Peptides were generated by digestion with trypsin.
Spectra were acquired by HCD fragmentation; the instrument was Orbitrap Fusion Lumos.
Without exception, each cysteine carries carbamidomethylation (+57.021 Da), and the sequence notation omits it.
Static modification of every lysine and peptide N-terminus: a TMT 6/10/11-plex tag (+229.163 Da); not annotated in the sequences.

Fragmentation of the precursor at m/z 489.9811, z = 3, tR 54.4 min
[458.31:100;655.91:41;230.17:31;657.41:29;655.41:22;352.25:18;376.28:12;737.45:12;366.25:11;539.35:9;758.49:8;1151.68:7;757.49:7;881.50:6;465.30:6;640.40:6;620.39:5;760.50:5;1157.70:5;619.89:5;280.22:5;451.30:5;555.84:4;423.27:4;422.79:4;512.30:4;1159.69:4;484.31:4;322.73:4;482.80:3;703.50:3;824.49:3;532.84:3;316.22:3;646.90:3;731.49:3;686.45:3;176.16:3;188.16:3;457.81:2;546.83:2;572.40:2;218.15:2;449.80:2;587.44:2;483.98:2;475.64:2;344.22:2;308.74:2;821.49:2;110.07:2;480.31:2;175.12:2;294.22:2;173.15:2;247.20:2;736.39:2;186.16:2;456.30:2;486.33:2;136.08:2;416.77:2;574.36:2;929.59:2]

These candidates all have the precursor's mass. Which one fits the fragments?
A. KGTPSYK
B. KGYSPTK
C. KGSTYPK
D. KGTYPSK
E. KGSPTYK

E
Matched b and y ions by option: 9 for A, 6 for B, 10 for C, 6 for D and 13 for E.

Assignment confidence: 99%
Peak identities:
376.28	y1
539.35	y2
640.40	y3
737.45	y4
824.49	y5
881.50	y6
587.44	b1
294.22	b1^2
322.73	b2^2
731.49	b3
366.25	b3^2
929.59	b5
465.30	b5^2
546.83	b6^2
456.30	b5-H2O^2
703.50	a3
483.98	p-H2O^3
136.08	imm Y
230.17	intact tag
484.31	p-H2O^3 13C